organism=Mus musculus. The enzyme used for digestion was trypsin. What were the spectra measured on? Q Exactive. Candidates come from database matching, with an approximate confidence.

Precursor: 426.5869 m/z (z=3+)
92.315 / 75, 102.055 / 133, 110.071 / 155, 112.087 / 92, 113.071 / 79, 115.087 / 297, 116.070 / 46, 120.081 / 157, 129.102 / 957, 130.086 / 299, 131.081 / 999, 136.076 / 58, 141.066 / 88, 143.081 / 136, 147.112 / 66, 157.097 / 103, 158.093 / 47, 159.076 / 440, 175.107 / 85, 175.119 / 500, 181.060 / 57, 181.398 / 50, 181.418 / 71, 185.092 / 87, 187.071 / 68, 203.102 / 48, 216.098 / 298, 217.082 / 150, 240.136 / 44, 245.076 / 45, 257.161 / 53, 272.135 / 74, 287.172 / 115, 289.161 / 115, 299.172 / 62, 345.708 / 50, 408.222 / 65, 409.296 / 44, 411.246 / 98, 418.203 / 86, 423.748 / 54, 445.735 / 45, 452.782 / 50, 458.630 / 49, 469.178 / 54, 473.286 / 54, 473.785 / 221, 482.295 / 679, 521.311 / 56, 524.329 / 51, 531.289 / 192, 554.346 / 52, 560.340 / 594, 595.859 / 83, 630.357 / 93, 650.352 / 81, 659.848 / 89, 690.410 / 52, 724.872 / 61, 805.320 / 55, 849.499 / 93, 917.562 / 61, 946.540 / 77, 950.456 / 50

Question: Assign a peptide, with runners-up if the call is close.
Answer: SAGVPSRVIHVR
Conf.: confident

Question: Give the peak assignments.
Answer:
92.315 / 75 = none, 102.055 / 133 = none, 110.071 / 155 = imm. H, 112.087 / 92 = imm. R-NH3, 113.071 / 79 = none, 115.087 / 297 = none, 116.070 / 46 = none, 120.081 / 157 = none, 129.102 / 957 = internal-GV-CO, 130.086 / 299 = none, 131.081 / 999 = a2, 136.076 / 58 = none, 141.066 / 88 = b2-H2O, 143.081 / 136 = none, 147.112 / 66 = none, 157.097 / 103 = internal-GV, 158.093 / 47 = y1-NH3, 159.076 / 440 = b2, 175.107 / 85 = none, 175.119 / 500 = y1, 181.060 / 57 = none, 181.398 / 50 = none, 181.418 / 71 = none, 185.092 / 87 = internal-PS, 187.071 / 68 = none, 203.102 / 48 = none, 216.098 / 298 = b3, 217.082 / 150 = none, 240.136 / 44 = none, 245.076 / 45 = none, 257.161 / 53 = y2-NH3, 272.135 / 74 = none, 287.172 / 115 = none, 289.161 / 115 = none, 299.172 / 62 = none, 345.708 / 50 = none, 408.222 / 65 = none, 409.296 / 44 = none, 411.246 / 98 = y3, 418.203 / 86 = none, 423.748 / 54 = none, 445.735 / 45 = none, 452.782 / 50 = none, 458.630 / 49 = none, 469.178 / 54 = none, 473.286 / 54 = y8-H2O²⁺, 473.785 / 221 = y8-NH3²⁺, 482.295 / 679 = y8²⁺, 521.311 / 56 = none, 524.329 / 51 = y4, 531.289 / 192 = none, 554.346 / 52 = none, 560.340 / 594 = y10²⁺, 595.859 / 83 = y11²⁺, 630.357 / 93 = none, 650.352 / 81 = none, 659.848 / 89 = none, 690.410 / 52 = none, 724.872 / 61 = none, 805.320 / 55 = none, 849.499 / 93 = b9-H2O, 917.562 / 61 = none, 946.540 / 77 = none, 950.456 / 50 = none

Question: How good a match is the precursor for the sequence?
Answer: From the calculated m/z, 426.5861, an error of +1.9 ppm follows.